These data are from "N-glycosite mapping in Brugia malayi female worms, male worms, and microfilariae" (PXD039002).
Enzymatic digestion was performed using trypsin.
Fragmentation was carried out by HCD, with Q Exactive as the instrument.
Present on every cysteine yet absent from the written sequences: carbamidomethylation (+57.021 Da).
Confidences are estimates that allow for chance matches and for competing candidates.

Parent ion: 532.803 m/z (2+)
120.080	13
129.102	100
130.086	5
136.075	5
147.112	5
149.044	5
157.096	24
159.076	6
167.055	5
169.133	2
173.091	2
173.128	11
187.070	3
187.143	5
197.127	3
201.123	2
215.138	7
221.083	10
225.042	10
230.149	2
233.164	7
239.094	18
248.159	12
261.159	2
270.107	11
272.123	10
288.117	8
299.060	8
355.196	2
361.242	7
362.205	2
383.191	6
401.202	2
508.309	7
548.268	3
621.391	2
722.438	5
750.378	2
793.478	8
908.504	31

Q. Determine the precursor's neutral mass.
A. 1063.591 Da, which is the difference m/z − 1.00728 multiplied by 2.

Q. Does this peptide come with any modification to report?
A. No, there is none to report.

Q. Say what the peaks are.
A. 147.11 [y1+ +K], 248.16 [y2+ +T], 361.24 [y3+ +I], 508.31 [y4+ +F], 621.39 [y5+ +L], 722.44 [y6+ +T], 793.48 [y7+ +A], 908.50 [y8+ +D], 157.10 [b2+ +GV], 272.12 [b3+ +D], 130.09 [y1-NH3+], 230.15 [y2-H2O+], 129.10 [a2+], 159.08 [int(DA-CO)], 173.09 [int(AT)], 187.07 [int(DA)], 187.14 [int(TL-CO)], 197.13 [int(TL-H2O)], 215.14 [int(TL)], 233.16 [int(LF-CO)], 261.16 [int(LF)], 270.11 [int(DAT-H2O)], 288.12 [int(DAT)], 362.21 [int(TLF)], 401.20 [int(DATL)], 120.08 [F immonium]

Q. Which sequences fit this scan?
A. GVDATLFITK
Confidence in the match: near certain, 99%

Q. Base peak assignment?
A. The ion at m/z 129.102 is a2+, corresponding to the first 2 residues (GV), charge 1+, minus CO.

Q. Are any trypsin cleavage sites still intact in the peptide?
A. No missed cleavages.

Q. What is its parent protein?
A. Bm8928 (Bm8928, A0A0I9N412), residues 95 to 104 (shared; other genes: 1).